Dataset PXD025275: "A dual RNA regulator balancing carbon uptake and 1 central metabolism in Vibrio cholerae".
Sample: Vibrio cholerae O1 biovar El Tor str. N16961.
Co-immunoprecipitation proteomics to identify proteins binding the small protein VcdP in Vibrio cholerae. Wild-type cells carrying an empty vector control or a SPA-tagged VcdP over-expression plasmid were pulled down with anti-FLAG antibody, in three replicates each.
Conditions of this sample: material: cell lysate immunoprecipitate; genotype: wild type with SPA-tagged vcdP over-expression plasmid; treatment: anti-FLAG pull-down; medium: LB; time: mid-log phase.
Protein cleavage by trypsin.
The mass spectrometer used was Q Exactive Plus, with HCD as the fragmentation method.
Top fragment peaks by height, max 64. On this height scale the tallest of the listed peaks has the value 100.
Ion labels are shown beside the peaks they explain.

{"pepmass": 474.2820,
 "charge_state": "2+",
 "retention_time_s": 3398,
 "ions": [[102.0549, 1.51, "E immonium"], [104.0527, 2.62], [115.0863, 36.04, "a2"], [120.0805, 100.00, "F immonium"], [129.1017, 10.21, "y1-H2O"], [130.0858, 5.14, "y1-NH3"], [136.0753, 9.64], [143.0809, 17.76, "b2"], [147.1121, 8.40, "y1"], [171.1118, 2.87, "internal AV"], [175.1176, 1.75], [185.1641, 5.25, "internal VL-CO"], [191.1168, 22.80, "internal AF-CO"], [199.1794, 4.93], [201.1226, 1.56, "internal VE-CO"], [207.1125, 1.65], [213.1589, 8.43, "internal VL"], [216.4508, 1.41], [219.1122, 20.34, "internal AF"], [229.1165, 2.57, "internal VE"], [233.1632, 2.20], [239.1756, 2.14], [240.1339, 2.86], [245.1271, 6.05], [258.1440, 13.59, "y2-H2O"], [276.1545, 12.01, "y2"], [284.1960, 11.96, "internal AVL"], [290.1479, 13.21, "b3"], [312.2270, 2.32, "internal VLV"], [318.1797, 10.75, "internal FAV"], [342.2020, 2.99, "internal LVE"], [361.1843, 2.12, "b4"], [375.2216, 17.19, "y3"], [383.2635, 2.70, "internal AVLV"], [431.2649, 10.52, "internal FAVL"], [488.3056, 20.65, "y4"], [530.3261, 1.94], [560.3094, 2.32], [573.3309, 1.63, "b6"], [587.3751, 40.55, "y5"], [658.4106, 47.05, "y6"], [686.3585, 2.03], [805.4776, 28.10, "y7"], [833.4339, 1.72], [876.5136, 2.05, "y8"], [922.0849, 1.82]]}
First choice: AAFAVLVEK [99%]
PTMs: none
Monoisotopic mass: 946.5488 Da
Error: +0.7 ppm
Share of listed intensity explained: 91%
Bond coverage: 8 of 8
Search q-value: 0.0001
From protein: Large ribosomal subunit protein bL20 (rplT, P0A479)
Stretches of unproven order: none